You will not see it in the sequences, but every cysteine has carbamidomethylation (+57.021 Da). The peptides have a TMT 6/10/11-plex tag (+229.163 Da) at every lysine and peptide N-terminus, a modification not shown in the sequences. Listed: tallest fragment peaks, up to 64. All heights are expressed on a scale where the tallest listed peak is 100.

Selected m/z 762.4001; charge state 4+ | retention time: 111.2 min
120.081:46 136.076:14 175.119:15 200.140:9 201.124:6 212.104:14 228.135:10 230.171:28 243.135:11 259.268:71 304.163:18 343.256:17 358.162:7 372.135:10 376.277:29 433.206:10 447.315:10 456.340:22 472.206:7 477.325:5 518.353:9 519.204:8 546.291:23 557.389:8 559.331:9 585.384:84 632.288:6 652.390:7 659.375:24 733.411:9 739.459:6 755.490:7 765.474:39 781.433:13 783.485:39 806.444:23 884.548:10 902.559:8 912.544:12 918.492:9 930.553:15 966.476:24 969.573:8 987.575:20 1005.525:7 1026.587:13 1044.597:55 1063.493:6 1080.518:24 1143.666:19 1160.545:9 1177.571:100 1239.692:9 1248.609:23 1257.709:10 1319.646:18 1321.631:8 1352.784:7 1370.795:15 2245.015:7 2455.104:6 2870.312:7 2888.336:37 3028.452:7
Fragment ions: 175.119: y1 +R, 304.163: y2 +E, 433.206: y3 +E, 546.291: y4 +I, 659.375: y5 +I, 806.444: y6 +F, 966.476: y7 +C, 1080.518: y8 +N, 1177.571: y9 +P, 1248.609: y10 +A, 1319.646: y11 +A, 343.256: b1 +L, 456.340: b2 +L, 585.384: b3 +E, 783.485: b5 +PT, 930.553: b6 +F, 987.575: b7 +G, 1044.597: b8 +G, 1143.666: b9 +V, 1257.709: b10 +N, 1370.795: b11 +L, 1063.493: y8-NH3, 1160.545: y9-NH3, 765.474: b5-H2O, 912.544: b6-H2O, 969.573: b7-H2O, 1026.587: b8-H2O, 1239.692: b10-H2O, 1352.784: b11-H2O, 557.389: a3, 755.490: a5, 902.559: a6, 200.140: internal NL-CO, 212.104: internal PN, 228.135: internal NL, 243.135: internal LE, 358.162: internal LED, 372.135: internal PNC, 472.206: internal NLED, 519.204: internal PNCF, 632.288: internal PNCFI, 120.081: imm. F, 230.171: tag ion
Interpretation: LLEPTFGGVNLEDIAAPNCFIIEER 99%
Molecular formula: C134[13C]4H217N32[15N]O42S; Theoretical neutral mass: 3045.5684 Da; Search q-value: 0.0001; From protein: Bifunctional malic/malolactic enzyme (ytsJ, O34962); Location: 122-146; Neutral mass: 3045.571 Da

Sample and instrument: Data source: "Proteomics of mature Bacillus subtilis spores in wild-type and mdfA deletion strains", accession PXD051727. organism=Bacillus subtilis PY79. Sample conditions: strain: PY79; material: mature spores; extract: high pH reversed-phase peptide fraction; fraction: 4. Protease used: trypsin. Instrument for these spectra: Orbitrap Fusion.